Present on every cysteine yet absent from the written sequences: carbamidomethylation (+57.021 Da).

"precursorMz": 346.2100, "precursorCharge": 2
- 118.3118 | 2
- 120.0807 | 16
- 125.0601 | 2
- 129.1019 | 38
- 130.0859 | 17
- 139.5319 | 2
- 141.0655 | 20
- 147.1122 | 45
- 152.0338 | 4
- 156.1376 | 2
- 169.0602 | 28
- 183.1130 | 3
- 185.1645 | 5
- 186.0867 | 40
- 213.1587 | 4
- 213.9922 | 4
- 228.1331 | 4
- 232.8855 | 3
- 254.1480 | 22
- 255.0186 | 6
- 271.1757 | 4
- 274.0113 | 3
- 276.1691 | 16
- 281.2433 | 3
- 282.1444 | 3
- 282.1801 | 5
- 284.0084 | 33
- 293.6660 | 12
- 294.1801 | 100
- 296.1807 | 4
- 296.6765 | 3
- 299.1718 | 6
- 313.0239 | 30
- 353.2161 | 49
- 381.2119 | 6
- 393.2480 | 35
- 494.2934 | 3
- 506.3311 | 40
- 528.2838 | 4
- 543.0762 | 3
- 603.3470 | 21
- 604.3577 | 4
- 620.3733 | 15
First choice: ANLVFK (confidence 99%)
Monoisotopic mass: 690.4065 Da | Precursor mass error: -1.5 ppm | From protein: Sterol carrier protein 2 (SCP2, P22307) | Protein positions: 433-438 | Protein's organism: Homo sapiens | Observed mass: 690.405 Da | Stretches of unproven order: none
Labelled peaks:
120.08,immonium F
129.10,y1-H2O
130.09,y1-NH3
147.11,y1
169.06,b2-NH3
185.16,internal LV-CO
186.09,b2
213.16,internal LV
228.13,internal NL
271.18,a3
276.17,y2-H2O
282.14,b3-NH3
294.18,y2
299.17,b3
381.21,b4-NH3
393.25,y3
506.33,y4
528.28,b5-NH3
603.35,y5-NH3
620.37,y5

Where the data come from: The sample derives from Homo sapiens. Enzyme: trypsin. Fragmentation | HCD.